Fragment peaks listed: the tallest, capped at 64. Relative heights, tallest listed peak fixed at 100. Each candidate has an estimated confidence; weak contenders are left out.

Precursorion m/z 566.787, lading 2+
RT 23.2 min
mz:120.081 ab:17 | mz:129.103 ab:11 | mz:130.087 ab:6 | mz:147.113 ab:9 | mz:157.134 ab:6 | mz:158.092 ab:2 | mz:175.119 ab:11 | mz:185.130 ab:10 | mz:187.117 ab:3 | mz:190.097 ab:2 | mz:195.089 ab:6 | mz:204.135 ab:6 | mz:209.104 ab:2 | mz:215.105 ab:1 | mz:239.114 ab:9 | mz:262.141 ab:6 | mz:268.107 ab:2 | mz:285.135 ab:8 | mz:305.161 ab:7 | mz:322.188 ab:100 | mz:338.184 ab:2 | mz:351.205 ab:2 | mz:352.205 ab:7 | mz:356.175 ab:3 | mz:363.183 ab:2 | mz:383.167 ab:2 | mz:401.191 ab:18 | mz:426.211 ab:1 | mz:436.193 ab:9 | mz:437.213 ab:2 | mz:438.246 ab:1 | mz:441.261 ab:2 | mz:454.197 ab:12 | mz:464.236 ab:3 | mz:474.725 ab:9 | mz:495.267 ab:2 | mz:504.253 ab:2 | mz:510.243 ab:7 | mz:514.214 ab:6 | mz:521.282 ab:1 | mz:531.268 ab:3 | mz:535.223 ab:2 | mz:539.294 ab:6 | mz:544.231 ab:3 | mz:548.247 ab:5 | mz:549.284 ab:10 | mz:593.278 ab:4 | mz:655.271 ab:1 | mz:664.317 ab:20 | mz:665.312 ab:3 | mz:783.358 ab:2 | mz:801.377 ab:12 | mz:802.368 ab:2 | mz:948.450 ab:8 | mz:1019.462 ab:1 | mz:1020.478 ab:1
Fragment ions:
- 120.08: imm. F
- 129.10: y1-18
- 130.09: y1-17
- 147.11: y1
- 157.13: a2
- 185.13: b2
- 262.14: y2
- 356.18: int. AFH
- 363.18: y3
- 401.19: y7^2
- 464.24: y4
- 474.73: y8^2
- 510.24: y9^2
- 593.28: y5
- 664.32: y6
- 783.36: y7-18
- 801.38: y7
- 948.45: y8
Peptide call: LAFHAETTDK [confident, 99%]
Calculated mass: 1131.5560 Da | Explained intensity: 38% | Bond coverage: 9 of 9 | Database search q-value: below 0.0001 | Neutral mass: 1131.559 Da | Order taken from the database: none

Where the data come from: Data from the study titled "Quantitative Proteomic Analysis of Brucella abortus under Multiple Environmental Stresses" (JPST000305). The sample is from Brucella abortus. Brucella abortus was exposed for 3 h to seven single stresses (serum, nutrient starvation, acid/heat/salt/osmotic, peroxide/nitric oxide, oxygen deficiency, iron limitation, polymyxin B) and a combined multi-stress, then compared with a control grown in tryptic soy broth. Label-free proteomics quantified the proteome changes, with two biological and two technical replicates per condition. Digestion protease: trypsin. The experiment used Q Exactive as its mass spectrometer.